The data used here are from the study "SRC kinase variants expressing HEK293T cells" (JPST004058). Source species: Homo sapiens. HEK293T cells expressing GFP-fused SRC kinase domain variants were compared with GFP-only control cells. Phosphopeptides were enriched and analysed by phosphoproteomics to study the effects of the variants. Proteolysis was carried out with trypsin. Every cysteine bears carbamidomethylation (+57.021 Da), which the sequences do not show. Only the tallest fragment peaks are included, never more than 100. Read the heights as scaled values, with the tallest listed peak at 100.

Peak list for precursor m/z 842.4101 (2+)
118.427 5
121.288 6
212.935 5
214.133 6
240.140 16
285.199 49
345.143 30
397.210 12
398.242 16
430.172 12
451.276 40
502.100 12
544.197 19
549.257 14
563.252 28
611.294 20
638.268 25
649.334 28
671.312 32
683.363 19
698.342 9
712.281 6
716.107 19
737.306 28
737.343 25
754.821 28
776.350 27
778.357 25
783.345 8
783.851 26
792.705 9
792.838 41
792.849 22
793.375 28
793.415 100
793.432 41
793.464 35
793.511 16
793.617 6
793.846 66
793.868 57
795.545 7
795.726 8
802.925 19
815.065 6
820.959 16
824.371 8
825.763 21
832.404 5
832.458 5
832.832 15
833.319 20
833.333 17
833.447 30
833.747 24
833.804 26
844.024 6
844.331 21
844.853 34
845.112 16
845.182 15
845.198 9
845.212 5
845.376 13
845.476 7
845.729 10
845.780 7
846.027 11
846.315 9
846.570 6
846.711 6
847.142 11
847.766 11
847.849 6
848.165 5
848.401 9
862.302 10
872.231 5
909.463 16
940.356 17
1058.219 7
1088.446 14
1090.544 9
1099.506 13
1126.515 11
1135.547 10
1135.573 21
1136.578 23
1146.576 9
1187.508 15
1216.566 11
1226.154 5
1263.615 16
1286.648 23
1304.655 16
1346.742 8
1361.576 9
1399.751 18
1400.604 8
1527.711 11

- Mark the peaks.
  {"b2": 285.199, "y4": 398.242, "b4-H3PO4": 451.276, "b4": 549.257, "y7": 683.363, "precursor-H3PO4++": 793.415, "y9": 909.463, "y11": 1135.573, "y11 M+1": 1136.578, "b10": 1187.508, "y14": 1527.711}

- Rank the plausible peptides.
  RKPS(+79.97)PEPEGEVGPPK
Match confidence: almost certain

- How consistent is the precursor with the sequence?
  Theory gives m/z 842.4087; the error is then +1.6 ppm.